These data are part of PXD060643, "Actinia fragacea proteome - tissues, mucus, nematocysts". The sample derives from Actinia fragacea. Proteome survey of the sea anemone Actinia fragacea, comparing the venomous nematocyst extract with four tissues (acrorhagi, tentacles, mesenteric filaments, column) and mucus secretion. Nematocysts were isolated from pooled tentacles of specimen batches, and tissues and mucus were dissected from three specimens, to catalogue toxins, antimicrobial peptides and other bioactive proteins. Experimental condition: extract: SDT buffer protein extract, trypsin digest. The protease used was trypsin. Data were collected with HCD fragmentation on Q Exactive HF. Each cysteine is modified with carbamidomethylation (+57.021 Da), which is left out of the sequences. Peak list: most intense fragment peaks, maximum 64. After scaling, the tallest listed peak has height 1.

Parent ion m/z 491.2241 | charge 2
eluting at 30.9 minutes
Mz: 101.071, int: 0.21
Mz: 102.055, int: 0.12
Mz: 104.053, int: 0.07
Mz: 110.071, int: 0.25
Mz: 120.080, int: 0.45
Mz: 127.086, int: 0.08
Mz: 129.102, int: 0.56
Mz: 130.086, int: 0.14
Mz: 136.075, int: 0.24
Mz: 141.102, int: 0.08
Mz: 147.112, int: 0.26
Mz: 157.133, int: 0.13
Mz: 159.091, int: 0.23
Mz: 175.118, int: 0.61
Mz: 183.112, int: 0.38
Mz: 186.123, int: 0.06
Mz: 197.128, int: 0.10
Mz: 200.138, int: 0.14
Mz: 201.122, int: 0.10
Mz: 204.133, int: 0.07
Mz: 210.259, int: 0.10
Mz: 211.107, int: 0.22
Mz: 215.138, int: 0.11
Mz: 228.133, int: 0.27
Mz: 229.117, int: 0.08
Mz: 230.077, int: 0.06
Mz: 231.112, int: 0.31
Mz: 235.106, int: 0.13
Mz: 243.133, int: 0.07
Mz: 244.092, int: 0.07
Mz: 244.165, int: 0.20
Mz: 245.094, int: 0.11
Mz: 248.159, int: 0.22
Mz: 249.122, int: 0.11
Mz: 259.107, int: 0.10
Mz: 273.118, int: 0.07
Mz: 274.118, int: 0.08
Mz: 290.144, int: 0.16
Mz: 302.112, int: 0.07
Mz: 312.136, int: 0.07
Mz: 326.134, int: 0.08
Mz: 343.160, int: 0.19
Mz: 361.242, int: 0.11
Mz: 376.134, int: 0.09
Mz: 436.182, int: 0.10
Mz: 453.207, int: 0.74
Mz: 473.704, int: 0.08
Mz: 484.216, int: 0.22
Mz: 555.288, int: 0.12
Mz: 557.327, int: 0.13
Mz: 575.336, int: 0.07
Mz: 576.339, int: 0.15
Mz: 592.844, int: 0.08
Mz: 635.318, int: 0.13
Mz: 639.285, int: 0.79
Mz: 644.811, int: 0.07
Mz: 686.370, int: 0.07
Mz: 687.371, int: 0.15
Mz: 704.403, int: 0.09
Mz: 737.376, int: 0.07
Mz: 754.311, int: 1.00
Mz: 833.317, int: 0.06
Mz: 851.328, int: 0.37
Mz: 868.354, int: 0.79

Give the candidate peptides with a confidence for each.
LNDWYDR
Confidence: confident
Runners-up: none found

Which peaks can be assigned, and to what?
y_1 +R at 175.118; y_2 +D at 290.144; y_3 +Y at 453.207; y_4 +W at 639.285; y_5 +D at 754.311; y_6 +N at 868.354; b_2 +LN at 228.133; b_3 +D at 343.160; y_2-17 at 273.118; y_3-17 at 436.182; y_6-17 at 851.328; b_2-17 at 211.107; b_3-17 at 326.134; a_2 at 200.138; internal-ND at 230.077; internal-DW-28 at 274.118; internal-DW at 302.112; imm(Y) at 136.075; imm(W) at 159.091

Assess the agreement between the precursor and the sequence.
By calculation the m/z is 491.2249, which means an error of -1.6 ppm.

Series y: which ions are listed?
y1, y2, y3, y4, y5 and y6.

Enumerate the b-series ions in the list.
b2 and b3.

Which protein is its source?
Clathrin light chain (LOC116291956, A0A6P8HQW3, Actinia tenebrosa), residues 124 to 130.